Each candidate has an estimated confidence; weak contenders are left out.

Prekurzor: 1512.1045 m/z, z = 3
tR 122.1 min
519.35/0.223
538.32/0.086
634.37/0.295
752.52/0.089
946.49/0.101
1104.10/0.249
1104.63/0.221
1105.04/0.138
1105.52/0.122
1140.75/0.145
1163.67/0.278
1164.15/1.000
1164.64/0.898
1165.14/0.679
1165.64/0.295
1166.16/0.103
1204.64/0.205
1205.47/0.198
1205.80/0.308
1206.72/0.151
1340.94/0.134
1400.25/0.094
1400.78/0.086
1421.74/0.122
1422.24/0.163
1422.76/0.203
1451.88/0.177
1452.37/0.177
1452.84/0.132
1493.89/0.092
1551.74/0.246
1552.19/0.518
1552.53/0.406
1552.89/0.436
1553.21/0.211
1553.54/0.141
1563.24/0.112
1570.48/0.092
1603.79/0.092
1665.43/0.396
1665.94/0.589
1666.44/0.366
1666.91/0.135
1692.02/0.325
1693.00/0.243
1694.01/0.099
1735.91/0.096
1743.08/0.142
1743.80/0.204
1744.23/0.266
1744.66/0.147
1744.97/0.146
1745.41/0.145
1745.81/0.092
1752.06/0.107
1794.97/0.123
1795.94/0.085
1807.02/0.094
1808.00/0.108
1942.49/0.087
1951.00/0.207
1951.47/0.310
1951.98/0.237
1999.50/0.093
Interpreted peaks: 1665.43 is y25++, 1692.02 is y13, 1951.47 is y31++, 1205.80 is b9, 634.37 is b3, 1163.67 is y16++, 1693.00 is y13 isotope, 519.35 is b2, 1422.24 is b21++, 1206.72 is b9 isotope, 1140.75 is y8, 1340.94 is y10, 1794.97 is y28++, 1808.00 is y14 isotope, 946.49 is b6, 1735.91 is b14, 1807.02 is y14, 1400.25 is y20++, 752.52 is y4, 538.32 is y2
Proposed peptide: [iTRAQ8plex]-VDN[Deamidated]ALQSGN[Deamidated]SQESVTEQDSK[iTRAQ8plex]DSTYSLSSTLTLSK[iTRAQ8plex], probability 0.35; [iTRAQ8plex]-VDN[Deamidated]ALQSGNSQESVTEQ[Deamidated]DSK[iTRAQ8plex]DSTYSLSSTLTLSK[iTRAQ8plex], probability 0.25; [iTRAQ8plex]-VDN[Deamidated]ALQSGNSQ[Deamidated]ESVTEQDSK[iTRAQ8plex]DSTYSLSSTLTLSK[iTRAQ8plex], probability 0.10; [iTRAQ8plex]-VDNALQ[Deamidated]SGN[Deamidated]SQESVTEQDSK[iTRAQ8plex]DSTYSLSSTLTLSK[iTRAQ8plex], probability 0.05; none of these, probability 0.25
Positional isomers that this scan does not fully resolve.

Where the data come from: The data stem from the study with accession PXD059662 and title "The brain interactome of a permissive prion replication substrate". organism=Mus musculus. Sample conditions: material: brain; treatment: in vivo formaldehyde crosslinking (transcardiac perfusion); extract: anti-PrP immunoprecipitation eluate (HuM-D18 Fab), tryptic peptides. Proteins were subjected to digestion with trypsin. Fragment spectra were generated by CID and measured on Orbitrap Fusion. The fragment scans are low resolution (about ±0.5 m/z).